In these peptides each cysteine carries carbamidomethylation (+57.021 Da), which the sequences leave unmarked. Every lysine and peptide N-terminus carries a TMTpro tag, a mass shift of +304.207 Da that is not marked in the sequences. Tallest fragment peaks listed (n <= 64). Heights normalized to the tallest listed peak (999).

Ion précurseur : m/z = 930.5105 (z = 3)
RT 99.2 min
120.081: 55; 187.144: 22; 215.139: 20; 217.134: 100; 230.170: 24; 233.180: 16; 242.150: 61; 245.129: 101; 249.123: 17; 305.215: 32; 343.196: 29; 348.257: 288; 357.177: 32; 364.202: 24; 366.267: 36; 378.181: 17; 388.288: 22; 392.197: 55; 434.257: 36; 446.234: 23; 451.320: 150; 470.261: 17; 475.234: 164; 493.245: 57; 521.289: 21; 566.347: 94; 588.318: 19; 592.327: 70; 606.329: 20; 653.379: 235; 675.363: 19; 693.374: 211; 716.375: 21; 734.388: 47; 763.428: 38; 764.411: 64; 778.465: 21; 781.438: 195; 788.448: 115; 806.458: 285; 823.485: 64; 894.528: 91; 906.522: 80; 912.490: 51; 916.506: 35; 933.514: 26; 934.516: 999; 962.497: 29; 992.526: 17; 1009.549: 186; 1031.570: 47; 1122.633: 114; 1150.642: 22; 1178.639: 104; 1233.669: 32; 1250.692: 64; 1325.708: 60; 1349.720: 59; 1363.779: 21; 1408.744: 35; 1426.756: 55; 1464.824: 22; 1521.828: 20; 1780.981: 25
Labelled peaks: 451.320 = y1+ +K, 566.347 = y2+ +D, 653.379 = y3+ +S, 781.438 = y4+ +Q, 894.528 = y5+ +I, 1009.549 = y6+ +D, 1122.633 = y7+ +L, 1250.692 = y8+ +Q, 1363.779 = y9+ +L, 1464.824 = y10+ +T, 434.257 = b1+ +E, 521.289 = b2+ +S, 592.327 = b3+ +A, 693.374 = b4+ +T, 806.458 = b5+ +L, 934.516 = b6+ +Q, 1031.570 = b7+ +P, 1178.639 = b8+ +F, 1325.708 = b9+ +F, 1426.756 = b10+ +T, 1780.981 = b13+ +LQL, 763.428 = y4-H2O+, 764.411 = y4-NH3+, 1233.669 = y8-NH3+, 675.363 = b4-H2O+, 788.448 = b5-H2O+, 916.506 = b6-H2O+, 1408.744 = b10-H2O+, 1521.828 = b11-H2O+, 778.465 = a5+, 906.522 = a6+, 1150.642 = a8+, 187.144 = internal-TL-CO, 215.139 = internal-TL, 217.134 = internal-PF-CO, 242.150 = internal-LQ, 245.129 = internal-PF, 249.123 = internal-FT, 343.196 = internal-TLQ, 357.177 = internal-QLD, 392.197 = internal-PFF, 470.261 = internal-LQLD, 493.245 = internal-PFFT, 606.329 = internal-PFFTL, 734.388 = internal-PFFTLQ, 120.081 = imm F, 305.215 = intact tag
Proposed peptide: ESATLQPFFTLQLDIQSDK (confidence 99%)
Mods: only the fixed ones; Share of listed intensity explained: 82%; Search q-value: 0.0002; Source protein: Ubiquitin carboxyl-terminal hydrolase 10 (Usp10, Q3KR59); Position in protein: 617-635; Order not fixed by the main ion series: none

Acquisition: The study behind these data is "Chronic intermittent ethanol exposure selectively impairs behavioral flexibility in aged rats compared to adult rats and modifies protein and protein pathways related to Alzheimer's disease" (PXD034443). This one is from Rattus norvegicus. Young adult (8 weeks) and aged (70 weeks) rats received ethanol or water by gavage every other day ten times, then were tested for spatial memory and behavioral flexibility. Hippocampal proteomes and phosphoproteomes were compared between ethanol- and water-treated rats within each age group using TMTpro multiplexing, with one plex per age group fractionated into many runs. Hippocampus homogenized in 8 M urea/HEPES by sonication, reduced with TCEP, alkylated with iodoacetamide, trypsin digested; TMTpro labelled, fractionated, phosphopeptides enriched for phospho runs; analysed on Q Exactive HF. The sample: material: hippocampus; time: aged (70 weeks old at start); tmt mix: ethanol gavage and water gavage rats; fraction: 8. Peptides were produced with trypsin as the protease. Data were collected on Q Exactive HF.